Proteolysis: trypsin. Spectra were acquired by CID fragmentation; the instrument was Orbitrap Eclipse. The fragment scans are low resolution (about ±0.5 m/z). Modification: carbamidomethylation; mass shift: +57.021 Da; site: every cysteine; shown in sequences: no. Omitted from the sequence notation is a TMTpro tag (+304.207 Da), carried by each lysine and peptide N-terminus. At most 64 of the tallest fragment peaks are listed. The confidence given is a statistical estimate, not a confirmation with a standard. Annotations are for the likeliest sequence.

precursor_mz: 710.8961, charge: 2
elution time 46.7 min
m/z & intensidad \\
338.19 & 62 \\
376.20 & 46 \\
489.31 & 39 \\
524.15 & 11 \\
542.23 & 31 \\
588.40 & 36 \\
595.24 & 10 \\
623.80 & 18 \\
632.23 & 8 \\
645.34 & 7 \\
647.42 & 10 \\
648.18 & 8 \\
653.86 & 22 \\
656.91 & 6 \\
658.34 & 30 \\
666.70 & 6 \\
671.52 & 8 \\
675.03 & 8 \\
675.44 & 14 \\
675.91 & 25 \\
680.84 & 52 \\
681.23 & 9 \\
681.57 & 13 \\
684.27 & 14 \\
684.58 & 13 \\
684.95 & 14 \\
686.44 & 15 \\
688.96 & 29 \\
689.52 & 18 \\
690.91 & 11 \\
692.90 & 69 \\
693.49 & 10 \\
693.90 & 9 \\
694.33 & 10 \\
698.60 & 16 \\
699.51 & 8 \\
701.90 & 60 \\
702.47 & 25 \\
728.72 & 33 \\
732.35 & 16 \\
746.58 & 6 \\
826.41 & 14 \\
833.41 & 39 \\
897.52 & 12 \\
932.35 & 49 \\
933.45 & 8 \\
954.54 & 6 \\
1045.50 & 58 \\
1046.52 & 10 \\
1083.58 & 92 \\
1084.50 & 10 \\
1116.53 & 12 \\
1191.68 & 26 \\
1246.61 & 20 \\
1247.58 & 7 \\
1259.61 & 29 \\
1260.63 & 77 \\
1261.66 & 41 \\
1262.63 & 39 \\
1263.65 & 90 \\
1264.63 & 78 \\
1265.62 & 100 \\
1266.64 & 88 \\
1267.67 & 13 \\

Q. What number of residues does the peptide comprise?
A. Its length is 10 residues.

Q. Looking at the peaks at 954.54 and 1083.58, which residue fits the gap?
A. A gap of 129.04 fits glutamate (E), residue mass 129.04.

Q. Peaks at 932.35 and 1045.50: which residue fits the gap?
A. The interval measures 113.15 and matches leucine or isoleucine (L/I), residue mass 113.08.

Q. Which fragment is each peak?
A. 338.19 y2 +YR; 524.15 y4 +GE; 595.24 y5 +A; 732.35 y6 +H; 833.41 y7 +T; 932.35 y8 +V; 1045.50 y9 +I; 376.20 b1 +A; 489.31 b2 +I; 588.40 b3 +V; 689.52 b4 +T; 826.41 b5 +H; 897.52 b6 +A; 954.54 b7 +G; 1083.58 b8 +E; 1246.61 b9 +Y; 623.80 b9 2+; 671.52 b4-H2O; 701.90 parent-H2O 2+; 933.45 y8 iso1; 1046.52 y9 iso1; 1084.50 b8 iso1; 1247.58 b9 iso1

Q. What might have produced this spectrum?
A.
* AIVTHAGEYR - confident